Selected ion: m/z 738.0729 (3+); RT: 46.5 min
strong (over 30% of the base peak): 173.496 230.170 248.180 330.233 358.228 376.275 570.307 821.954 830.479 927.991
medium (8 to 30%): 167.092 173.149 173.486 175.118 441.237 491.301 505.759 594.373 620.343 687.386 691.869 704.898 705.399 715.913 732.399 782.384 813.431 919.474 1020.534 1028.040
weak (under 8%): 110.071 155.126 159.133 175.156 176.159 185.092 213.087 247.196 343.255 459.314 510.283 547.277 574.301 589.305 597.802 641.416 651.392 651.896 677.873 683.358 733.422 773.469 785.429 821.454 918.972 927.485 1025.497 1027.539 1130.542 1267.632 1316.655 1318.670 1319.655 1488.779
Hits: {"(tmt)-QPDPDENK(tmt)PIEDK(tmt)": "99%"}
Modified residues: a TMT 6/10/11-plex tag on the N-terminus, a TMT 6/10/11-plex tag on K8 and a TMT 6/10/11-plex tag on K13 | Formula: C88[13C]12H161N20[15N]3O32 | Cleavages seen: 10 of 12 | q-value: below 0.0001 | Order taken from the database: P2-D3, P4-D5
Annotated peaks: 185.092 int(PD-CO); 213.087 int(PD); 230.170 tag ion; 330.233 a(1)+; 358.228 b(1)+; 376.275 y(1)+; 491.301 y(2)+; 570.307 b(3)+; 594.373 y(6)++; 620.343 y(3)+; 651.392 y(7)++; 651.896 y(7)++ M+1; 683.358 b(8)-NH3++; 691.869 b(8)++; 715.913 y(8)++; 732.399 prec-NH3+++; 733.422 y(4)+; 782.384 b(5)+; 813.431 int(PDENK(tmt)); 821.954 y(10)++; 830.479 y(5)+; 918.972 b(12)++; 919.474 y(12)-NH3++; 927.991 y(12)++

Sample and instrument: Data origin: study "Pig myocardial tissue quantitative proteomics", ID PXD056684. Material from Sus scrofa domesticus was analysed. Sample conditions: strain: Large White; material: myocardial tissue. Protease used: trypsin. Data were collected with HCD fragmentation on Orbitrap Fusion.